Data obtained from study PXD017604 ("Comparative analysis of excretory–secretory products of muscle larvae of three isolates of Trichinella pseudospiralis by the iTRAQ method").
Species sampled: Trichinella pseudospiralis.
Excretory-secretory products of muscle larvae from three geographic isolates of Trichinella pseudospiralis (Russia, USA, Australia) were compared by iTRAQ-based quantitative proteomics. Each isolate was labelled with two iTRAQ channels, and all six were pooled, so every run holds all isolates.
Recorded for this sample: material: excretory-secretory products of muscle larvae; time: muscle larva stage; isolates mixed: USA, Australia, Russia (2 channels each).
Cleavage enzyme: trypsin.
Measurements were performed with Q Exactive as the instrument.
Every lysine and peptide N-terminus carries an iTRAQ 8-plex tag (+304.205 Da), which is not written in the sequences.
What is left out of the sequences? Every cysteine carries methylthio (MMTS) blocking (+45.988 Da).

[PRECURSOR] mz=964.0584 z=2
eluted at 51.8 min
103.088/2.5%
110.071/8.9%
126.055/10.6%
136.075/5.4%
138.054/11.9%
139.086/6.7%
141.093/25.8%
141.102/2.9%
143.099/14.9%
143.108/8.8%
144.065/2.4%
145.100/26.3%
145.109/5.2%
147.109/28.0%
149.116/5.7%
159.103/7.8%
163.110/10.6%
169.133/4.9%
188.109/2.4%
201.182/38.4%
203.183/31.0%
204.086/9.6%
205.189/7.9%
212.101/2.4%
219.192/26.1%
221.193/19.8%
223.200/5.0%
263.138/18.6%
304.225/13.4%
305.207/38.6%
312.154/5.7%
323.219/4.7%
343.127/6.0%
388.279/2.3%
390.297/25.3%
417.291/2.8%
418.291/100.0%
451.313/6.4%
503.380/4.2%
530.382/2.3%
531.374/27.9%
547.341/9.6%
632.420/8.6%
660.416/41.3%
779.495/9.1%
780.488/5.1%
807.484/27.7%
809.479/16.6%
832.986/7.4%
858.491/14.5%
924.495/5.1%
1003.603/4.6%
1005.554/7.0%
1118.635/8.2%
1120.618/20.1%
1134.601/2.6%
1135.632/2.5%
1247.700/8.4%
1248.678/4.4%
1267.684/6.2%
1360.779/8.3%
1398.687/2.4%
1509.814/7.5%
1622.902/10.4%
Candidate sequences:
#1 IIEFPVDKNPF: 0.99
Chemical formula: C78[13C]14H143N19[15N]2O23; Theoretical neutral mass: 1926.1076 Da; Error: -2.8 ppm; Explained intensity: 49%; Observed mass: 1926.102 Da; Stretches of unproven order: P5-V6, K8-N9, P10-F11
Annotation: 212.101 (internal NP) | 263.138 (y_2) | 305.207 (tag ion) | 312.154 (internal PVD) | 390.297 (a_1) | 418.291 (b_1) | 503.380 (a_2) | 531.374 (b_2) | 547.341 (internal KN) | 632.420 (a_3) | 660.416 (b_3) | 807.484 (b_4) | 809.479 (y_4) | 832.986 (b_9^2) | 858.491 (internal PVDKN) | 924.495 (y_5) | 1003.603 (b_6) | 1005.554 (y_6-H2O) | 1118.635 (b_7) | 1120.618 (y_7) | 1267.684 (y_8) | 1509.814 (y_10)